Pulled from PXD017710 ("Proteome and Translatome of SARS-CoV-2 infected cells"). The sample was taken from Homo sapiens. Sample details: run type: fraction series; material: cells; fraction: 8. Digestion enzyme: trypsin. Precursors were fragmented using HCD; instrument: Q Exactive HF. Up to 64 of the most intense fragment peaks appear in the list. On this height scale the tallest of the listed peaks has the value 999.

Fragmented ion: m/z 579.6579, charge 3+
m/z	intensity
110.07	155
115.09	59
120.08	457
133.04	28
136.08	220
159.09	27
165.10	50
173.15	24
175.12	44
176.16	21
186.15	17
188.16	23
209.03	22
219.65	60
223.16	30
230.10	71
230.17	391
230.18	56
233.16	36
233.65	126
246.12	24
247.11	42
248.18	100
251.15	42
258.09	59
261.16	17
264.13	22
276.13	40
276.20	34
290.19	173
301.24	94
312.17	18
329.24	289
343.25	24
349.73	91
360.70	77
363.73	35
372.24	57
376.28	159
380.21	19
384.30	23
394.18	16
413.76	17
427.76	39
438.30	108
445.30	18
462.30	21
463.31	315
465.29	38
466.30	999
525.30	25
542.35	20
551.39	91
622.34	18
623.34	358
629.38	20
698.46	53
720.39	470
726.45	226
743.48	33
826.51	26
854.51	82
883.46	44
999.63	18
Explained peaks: 466.30: b2; 720.39: y4; 120.08: immonium F; 230.17: cleaved tag; 623.34: y3; 463.31: y2; 329.24: b1; 726.45: b4; 136.08: immonium Y; 290.19: b3^2; 376.28: y1; 110.07: immonium H; 233.65: b2^2; 438.30: a2; 301.24: a1; 551.39: a3; 854.51: b5; 360.70: y4^2; 230.10: int(PC[Carbamidomethyl]-28); 258.09: int(PC[Carbamidomethyl]); 698.46: a4; 883.46: y5; 251.15: int(HL); 276.13: int(FQ); 427.76: b5^2; 233.16: int(LF-28); 363.73: b4^2; 223.16: y2-18^2; 133.04: immonium C(cam); 826.51: a5; 312.17: y3^2; 445.30: y2-18; 261.16: int(LF)
Interpretation: [TMT6plex]-VHLFQYPC[Carbamidomethyl]SK[TMT6plex] [0.99]
Mods: a TMT 6/10/11-plex tag on the N-terminus, carbamidomethylation on C8 and a TMT 6/10/11-plex tag on K10
Theoretical neutral mass: 1735.9485 Da
Share of listed intensity explained: 83%
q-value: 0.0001
Source protein: Echinoderm microtubule-associated protein-like 4 (EML4, Q9HC35)
Location: 813-822
Species: Homo sapiens
Precursor neutral mass: 1735.952 Da
Order taken from the database: none